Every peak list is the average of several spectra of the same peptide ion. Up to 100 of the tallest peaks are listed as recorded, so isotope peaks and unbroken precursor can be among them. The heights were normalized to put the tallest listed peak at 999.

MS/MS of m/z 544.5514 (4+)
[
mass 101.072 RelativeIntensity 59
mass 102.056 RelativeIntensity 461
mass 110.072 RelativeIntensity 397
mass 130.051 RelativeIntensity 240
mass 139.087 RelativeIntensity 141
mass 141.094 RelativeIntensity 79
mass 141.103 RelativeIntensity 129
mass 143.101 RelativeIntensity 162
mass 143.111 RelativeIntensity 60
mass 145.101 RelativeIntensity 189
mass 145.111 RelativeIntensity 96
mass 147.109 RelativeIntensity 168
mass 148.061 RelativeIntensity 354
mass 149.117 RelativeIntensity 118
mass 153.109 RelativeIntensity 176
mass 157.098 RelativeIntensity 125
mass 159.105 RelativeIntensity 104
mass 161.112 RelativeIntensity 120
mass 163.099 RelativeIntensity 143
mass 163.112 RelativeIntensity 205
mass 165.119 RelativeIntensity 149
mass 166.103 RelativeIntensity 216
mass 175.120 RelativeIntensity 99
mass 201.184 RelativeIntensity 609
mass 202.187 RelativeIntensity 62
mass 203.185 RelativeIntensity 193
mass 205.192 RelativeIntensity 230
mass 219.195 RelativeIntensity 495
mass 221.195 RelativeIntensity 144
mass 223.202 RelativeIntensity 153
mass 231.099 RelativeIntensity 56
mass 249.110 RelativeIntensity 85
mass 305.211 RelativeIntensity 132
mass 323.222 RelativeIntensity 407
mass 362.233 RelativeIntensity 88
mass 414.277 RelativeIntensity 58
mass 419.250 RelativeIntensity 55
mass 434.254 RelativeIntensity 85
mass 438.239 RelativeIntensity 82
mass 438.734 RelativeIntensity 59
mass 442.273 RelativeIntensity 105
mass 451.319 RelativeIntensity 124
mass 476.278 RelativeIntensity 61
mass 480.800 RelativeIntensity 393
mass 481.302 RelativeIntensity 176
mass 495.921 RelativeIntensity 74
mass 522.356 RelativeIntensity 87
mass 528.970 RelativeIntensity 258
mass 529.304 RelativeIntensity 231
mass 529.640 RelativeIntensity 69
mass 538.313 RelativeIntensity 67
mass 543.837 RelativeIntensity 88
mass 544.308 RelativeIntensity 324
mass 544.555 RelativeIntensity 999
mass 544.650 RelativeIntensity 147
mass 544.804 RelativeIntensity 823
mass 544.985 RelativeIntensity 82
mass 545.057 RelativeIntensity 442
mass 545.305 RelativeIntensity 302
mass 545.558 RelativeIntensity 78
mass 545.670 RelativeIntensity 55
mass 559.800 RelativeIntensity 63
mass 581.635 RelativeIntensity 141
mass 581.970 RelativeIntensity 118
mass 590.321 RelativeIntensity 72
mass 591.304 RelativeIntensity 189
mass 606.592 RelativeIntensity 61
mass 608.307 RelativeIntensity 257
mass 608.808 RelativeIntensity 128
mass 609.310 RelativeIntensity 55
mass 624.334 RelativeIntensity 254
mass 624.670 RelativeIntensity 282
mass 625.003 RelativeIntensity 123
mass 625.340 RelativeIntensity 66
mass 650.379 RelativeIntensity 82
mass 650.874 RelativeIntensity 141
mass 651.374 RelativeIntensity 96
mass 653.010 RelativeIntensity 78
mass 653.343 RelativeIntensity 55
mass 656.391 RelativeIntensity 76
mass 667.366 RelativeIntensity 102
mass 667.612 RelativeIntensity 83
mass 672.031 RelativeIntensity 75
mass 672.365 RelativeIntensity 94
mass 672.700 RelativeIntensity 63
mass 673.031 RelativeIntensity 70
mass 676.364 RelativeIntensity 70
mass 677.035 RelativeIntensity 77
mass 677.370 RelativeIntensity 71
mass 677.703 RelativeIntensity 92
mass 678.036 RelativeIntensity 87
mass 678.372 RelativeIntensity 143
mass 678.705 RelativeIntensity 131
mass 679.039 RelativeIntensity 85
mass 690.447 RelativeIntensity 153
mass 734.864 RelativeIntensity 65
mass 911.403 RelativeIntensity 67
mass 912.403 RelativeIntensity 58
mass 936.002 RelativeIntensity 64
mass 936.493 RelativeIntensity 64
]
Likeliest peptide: (itraq8)-GGGNERPQN(deam)NRPAAK(itraq8)
Est. probability: 98%
Alternative assignments: n/a
Modifications: an iTRAQ 8-plex tag on the N-terminus, deamidation on N9 and an iTRAQ 8-plex tag on K15
Molecular formula: C76[13C]14H151N31[15N]2O29
Matched intensity: 35%
Organism: Escherichia coli
Order not shown by the fragments: E5-R6, P7-Q8, N10-R11, P12-A13
Annotated peaks: 101.072 -> imm(Q), 102.056 -> imm(E), 305.211 -> whole tag, 362.233 -> b(1), 419.250 -> b(2), 434.254 -> y(9)(3+), 438.239 -> b(6)(2+), 438.734 -> b(6)(2+) 13C, 451.319 -> y(1), 476.278 -> b(3), 480.800 -> y(6)(2+), 481.302 -> y(6)(2+) 13C, 495.921 -> b(11)(3+), 522.356 -> y(2), 538.313 -> y(7)(2+), 544.555 -> parent(4+), 544.804 -> parent(4+) 13C, 545.057 -> parent(4+) 13C2, 545.305 -> parent(4+) 13C3, 590.321 -> b(4), 608.307 -> b(9)(2+), 608.808 -> b(9)(2+) 13C, 609.310 -> b(9)(2+) 13C2, 650.874 -> y(9)(2+), 651.374 -> y(9)(2+) 13C, 690.447 -> y(4), 734.864 -> b(11)-NH3(2+)

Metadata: Organism: Escherichia coli. The data were collected using HCD fragmentation.